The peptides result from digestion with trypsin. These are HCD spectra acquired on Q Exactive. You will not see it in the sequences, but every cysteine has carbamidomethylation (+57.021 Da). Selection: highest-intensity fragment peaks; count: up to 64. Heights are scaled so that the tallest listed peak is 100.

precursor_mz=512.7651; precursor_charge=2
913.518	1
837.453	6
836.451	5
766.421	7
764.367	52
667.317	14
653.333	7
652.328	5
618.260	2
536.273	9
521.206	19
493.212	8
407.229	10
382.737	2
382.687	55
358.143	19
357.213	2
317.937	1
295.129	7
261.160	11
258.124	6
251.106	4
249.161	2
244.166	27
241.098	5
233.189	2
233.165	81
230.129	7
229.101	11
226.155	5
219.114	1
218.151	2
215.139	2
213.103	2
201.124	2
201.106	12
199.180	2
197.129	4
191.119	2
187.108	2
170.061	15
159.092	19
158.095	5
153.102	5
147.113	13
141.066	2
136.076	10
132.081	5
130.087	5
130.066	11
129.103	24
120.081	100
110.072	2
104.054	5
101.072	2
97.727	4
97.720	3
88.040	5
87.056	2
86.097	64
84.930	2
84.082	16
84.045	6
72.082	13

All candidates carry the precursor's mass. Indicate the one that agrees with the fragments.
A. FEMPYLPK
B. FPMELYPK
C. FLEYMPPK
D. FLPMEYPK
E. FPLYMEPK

Answer: D
b and y ions that find a matching peak: 2 for A, 3 for B, 5 for C, 8 for D and 4 for E.

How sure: high
Explained peaks: 84.045 is immonium E-H2O, 84.082 is immonium K-NH3, 86.097 is immonium L/I, 104.054 is immonium M, 120.081 is immonium F, 129.103 is y1-H2O, 130.087 is y1-NH3, 136.076 is immonium Y, 147.113 is y1, 201.106 is int. PM-CO, 226.155 is y2-H2O, 229.101 is int. PM, 233.165 is a2, 244.166 is y2, 261.160 is b2, 358.143 is int. PME, 382.687 is y6++, 407.229 is y3, 521.206 is int. PMEY, 536.273 is y4, 618.260 is int. PMEYP, 667.317 is y5, 764.367 is y6